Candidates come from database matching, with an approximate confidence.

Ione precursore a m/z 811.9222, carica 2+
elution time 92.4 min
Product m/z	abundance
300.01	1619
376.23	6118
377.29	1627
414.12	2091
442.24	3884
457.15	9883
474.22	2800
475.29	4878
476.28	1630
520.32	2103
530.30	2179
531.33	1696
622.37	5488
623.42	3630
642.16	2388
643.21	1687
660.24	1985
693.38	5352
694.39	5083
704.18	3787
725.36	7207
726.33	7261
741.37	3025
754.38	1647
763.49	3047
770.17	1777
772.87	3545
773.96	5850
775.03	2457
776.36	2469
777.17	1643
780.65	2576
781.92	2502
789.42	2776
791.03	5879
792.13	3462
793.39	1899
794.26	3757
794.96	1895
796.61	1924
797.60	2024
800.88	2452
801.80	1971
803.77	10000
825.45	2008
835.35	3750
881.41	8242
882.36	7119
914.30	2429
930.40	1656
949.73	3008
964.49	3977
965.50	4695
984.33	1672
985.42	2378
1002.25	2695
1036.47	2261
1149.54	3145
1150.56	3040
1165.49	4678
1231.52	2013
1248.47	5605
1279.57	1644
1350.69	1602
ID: C[Carbamidomethyl]LAENAGDVAFVK[TMT6plex]
Estimated probability: 99%
Close rivals: none
Formula: C68[13C]4H116N17[15N]O22S
Mass error: -2.4 ppm
Explained intensity: 18%
From protein: Lactotransferrin (LTF, P02788)
Location: 553-565
Precursor neutral mass: 1621.830 Da
Residues the ladder does not order: C1-E4, N5-A6, G7-V9
Interpreted peaks: y1 376.23 | y2 475.29 | y3 622.37 | y4 693.38 | y7 964.49 | y9 1149.54 | b4 474.22 | b9 930.40 | b6-NH3 642.16 | b10-NH3 984.33 | y1 13C 377.29 | y2 13C 476.28

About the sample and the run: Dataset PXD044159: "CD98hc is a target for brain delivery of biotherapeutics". The sample analysed here came from Homo sapiens. Digestion: trypsin. The instrument was Orbitrap Fusion, and the fragmentation method was CID. Low-resolution MS/MS; allow 0.5 m/z on fragment masses.